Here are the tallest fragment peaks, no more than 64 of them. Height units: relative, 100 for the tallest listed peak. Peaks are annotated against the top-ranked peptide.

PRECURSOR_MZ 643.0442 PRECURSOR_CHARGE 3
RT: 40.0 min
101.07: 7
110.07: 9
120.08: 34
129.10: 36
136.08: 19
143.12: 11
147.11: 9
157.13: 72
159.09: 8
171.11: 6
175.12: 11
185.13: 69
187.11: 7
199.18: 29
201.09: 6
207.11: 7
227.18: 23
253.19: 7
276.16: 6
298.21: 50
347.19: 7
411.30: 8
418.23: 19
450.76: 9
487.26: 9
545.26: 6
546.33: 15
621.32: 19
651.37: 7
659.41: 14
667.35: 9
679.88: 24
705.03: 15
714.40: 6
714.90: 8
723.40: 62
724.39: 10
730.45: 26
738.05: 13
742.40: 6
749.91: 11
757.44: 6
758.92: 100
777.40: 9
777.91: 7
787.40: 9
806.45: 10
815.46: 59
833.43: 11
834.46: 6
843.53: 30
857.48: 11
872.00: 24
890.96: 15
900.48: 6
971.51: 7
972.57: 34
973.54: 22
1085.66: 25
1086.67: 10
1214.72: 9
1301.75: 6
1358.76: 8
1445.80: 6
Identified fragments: 147.11 [y1], 276.16 [y2], 347.19 [y3], 418.23 [y4], 546.33 [y5], 659.41 [y6], 730.45 [y7], 843.53 [y8], 972.57 [y9], 1085.66 [y10], 1214.72 [y11], 651.37 [y12++], 1358.76 [y13], 679.88 [y13++], 1445.80 [y14], 723.40 [y14++], 758.92 [y15++], 815.46 [y16++], 872.00 [y17++], 185.13 [b2], 298.21 [b3], 411.30 [b4], 129.10 [y1-H2O], 714.40 [y14-H2O++], 749.91 [y15-H2O++], 806.45 [y16-H2O++], 157.13 [a2], 199.18 [int. II-CO], 201.09 [int. AE], 227.18 [int. II], 714.90 [y14-H2O++ 13C]
Top candidate: AIILASGSELELALKAAEK
Confidence: 0.99
Not ruled out: nothing close
Mods: none; Formula: C86H151N21O28; Monoisotopic mass: 1926.1037 Da; Residues the ladder does not order: A1-I2

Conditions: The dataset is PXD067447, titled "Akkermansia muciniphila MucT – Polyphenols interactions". Derived from Akkermansia muciniphila ATCC BAA-835. Recorded for this sample: strain: MucT (ATCC BAA-835); material: cells; medium: basal medium; treatment: vehicle control; time: 21 h. Proteins were digested with trypsin. The instrument was Orbitrap Exploris 480, and the fragmentation method was HCD.